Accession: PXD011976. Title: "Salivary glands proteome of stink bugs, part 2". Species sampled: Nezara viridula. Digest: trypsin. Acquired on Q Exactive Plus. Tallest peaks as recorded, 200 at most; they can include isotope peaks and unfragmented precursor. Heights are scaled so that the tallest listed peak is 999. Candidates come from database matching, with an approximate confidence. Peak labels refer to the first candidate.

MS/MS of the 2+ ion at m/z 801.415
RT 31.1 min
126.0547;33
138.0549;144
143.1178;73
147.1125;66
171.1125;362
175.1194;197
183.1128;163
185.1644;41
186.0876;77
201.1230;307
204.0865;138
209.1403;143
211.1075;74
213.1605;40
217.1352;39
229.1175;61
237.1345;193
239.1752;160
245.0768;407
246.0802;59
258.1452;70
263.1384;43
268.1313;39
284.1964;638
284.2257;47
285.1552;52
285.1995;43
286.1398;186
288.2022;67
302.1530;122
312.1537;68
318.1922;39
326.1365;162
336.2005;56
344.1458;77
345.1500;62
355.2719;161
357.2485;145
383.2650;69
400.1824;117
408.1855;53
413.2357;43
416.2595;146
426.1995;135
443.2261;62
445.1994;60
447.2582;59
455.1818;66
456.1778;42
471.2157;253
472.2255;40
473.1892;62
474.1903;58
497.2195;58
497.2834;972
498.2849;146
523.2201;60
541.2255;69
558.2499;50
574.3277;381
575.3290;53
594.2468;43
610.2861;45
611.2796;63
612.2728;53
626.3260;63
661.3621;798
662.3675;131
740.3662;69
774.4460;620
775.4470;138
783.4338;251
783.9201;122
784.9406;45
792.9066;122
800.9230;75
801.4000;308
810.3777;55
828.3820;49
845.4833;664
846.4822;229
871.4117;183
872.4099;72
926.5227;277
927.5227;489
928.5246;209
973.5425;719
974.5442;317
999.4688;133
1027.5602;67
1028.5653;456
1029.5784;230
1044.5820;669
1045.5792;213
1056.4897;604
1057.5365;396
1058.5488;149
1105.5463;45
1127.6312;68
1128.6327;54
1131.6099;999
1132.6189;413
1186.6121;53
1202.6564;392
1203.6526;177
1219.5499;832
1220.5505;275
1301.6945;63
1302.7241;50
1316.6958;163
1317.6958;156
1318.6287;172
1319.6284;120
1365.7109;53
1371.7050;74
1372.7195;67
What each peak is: 175.1194 y1; 288.2022 y2; 416.2595 y4; 574.3277 y6; 661.3621 y7; 774.4460 y8; 845.4833 y9; 973.5425 y10; 1044.5820 y11; 1131.6099 y12; 1202.6564 y13; 1316.6958 y14; 286.1398 b3; 400.1824 b4; 471.2157 b5; 558.2499 b6; 828.3820 b9; 1027.5602 y11-NH3; 268.1313 b3-H2O; 541.2255 b6-NH3; 611.2796 b7-H2O; 810.3777 b9-H2O; 258.1452 a3; 443.2261 a5; 792.9066 precursor-NH3 2+; 143.1178 int(GL-CO); 171.1125 int(GL); 183.1128 int(LS-H2O); 186.0876 int(NA); 201.1230 int(LS); 285.1552 int(GLN); 575.3290 y6 iso1; 662.3675 y7 iso1; 775.4470 y8 iso1; 846.4822 y9 iso1; 974.5442 y10 iso1; 1045.5792 y11 iso1; 1132.6189 y12 iso1; 1203.6526 y13 iso1; 1317.6958 y14 iso1
Peptide call: N[Deamidated]GLNASAQALSGTGALR
Chance of being right: 95%
Alternative assignments: none in contention
Modifications: deamidation on N1; Chemical formula: C65H112N22O25; Calculated mass: 1600.8169 Da; Backbone bonds with an ion: 12 of 16; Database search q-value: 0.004; Source protein: Aspartate aminotransferase (NEZAVI_LOCUS2797, A0A9P0E144); Position in protein: 119-135; Organism: Nezara viridula; Order not fixed by the main ion series: N1-L3, G12-T13, G14-A15